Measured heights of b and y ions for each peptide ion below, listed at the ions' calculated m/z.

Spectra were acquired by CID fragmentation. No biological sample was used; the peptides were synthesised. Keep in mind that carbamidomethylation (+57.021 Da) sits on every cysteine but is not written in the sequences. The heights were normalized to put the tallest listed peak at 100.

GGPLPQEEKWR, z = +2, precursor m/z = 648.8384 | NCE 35
(212.103 9%) <b3>, (325.187 5%) <b4>, (361.198 6%) <y2>, (374.193 1%) <y5 2+>, (422.240 1%) <b5>, (438.222 1%) <y6 2+>,
(468.743 1%) <b9 2+>, (486.749 54%) <y7 2+>, (489.293 8%) <y3>, (543.291 1%) <y8 2+>, (550.298 1%) <b6>, (561.783 1%) <b10 2+>,
(591.817 22%) <y9 2+>, (618.336 7%) <y4>, (620.328 5%) <y10 2+>, (679.341 2%) <b7>, (747.378 6%) <y5>, (808.384 4%) <b8>,
(875.437 4%) <y6>, (936.479 2%) <b9>, (972.490 100%) <y7>, (1085.574 3%) <y8>, (1122.558 2%) <b10>, (1182.627 1%) <y9>

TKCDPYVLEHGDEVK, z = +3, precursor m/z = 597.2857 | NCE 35
(230.150 8%) <b2>, (246.181 13%) <y2>, (253.107 1%) <b4 2+>, (274.140 1%) <y5 2+>, (301.634 1%) <b5 2+>, (342.669 5%) <y6 2+>,
(375.224 4%) <y3>, (383.165 1%) <b6 2+>, (390.181 4%) <b3>, (407.190 1%) <y7 2+>, (432.700 3%) <b7 2+>, (463.733 5%) <y8 2+>,
(489.242 4%) <b8 2+>, (490.251 1%) <y4>, (505.208 15%) <b4>, (513.267 4%) <y9 2+>, (547.272 10%) <y5>, (602.260 1%) <b5>,
(622.292 6%) <b10 2+>, (643.325 45%) <y11 2+>, (650.803 1%) <b11 2+>, (684.331 12%) <y6>, (700.838 14%) <y12 2+>, (708.317 11%) <b12 2+>,
(765.324 4%) <b6>, (772.838 58%) <b13 2+>, (780.854 100%) <y13 2+>, (813.374 9%) <y7>, (822.372 14%) <b14 2+>, (844.901 1%) <y14 2+>,
(864.392 6%) <b7>, (926.458 9%) <y8>, (977.476 2%) <b8>, (1025.526 3%) <y9>, (1106.519 3%) <b9>, (1188.589 1%) <y10>,
(1243.578 1%) <b10>, (1285.642 2%) <y11>, (1415.626 1%) <b12>

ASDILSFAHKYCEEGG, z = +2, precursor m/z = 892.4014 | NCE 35
(262.103 1%) <y3>, (274.103 9%) <b3>, (387.187 19%) <b4>, (391.146 5%) <y4>, (490.201 13%) <y8 2+>, (500.271 15%) <b5>,
(525.719 2%) <y9 2+>, (551.177 12%) <y5>, (587.304 6%) <b6>, (599.253 2%) <y10 2+>, (617.317 3%) <b11 2+>, (642.769 13%) <y11 2+>,
(697.332 11%) <b12 2+>, (699.311 23%) <y12 2+>, (714.240 16%) <y6>, (734.372 9%) <b7>, (761.853 33%) <b13 2+>, (805.409 15%) <b8>,
(813.367 21%) <y14 2+>, (826.375 100%) <b14 2+>, (842.335 59%) <y7>, (854.885 36%) <b15 2+>, (856.883 7%) <y15 2+>, (942.468 37%) <b9>,
(979.394 83%) <y8>, (1050.431 59%) <y9>, (1070.563 33%) <b10>, (1197.499 40%) <y10>, (1233.626 21%) <b11>, (1284.531 71%) <y11>,
(1393.657 15%) <b12>, (1397.615 21%) <y12>, (1510.699 1%) <y13>, (1522.699 4%) <b13>, (1625.726 1%) <y14>

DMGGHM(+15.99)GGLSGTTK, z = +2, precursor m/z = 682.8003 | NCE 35
(247.075 1%) <b2>, (248.160 2%) <y2>, (304.096 1%) <b3>, (332.187 1%) <y7 2+>, (349.208 3%) <y3>, (360.698 2%) <y8 2+>,
(361.118 1%) <b4>, (380.131 1%) <b8 2+>, (406.230 6%) <y4>, (434.216 1%) <y9 2+>, (480.189 2%) <b10 2+>, (493.262 14%) <y5>,
(498.177 21%) <b5>, (502.745 18%) <y10 2+>, (531.256 10%) <y11 2+>, (559.767 49%) <y12 2+>, (606.346 6%) <y6>, (609.748 2%) <b13 2+>,
(625.287 100%) <y13 2+>, (645.212 22%) <b6>, (663.367 10%) <y7>, (702.233 5%) <b7>, (720.389 35%) <y8>, (759.255 3%) <b8>,
(867.424 33%) <y9>, (872.339 10%) <b9>, (959.371 3%) <b10>, (1004.483 5%) <y10>, (1016.392 2%) <b11>, (1061.504 2%) <y11>,
(1117.440 6%) <b12>, (1118.526 8%) <y12>, (1218.488 6%) <b13>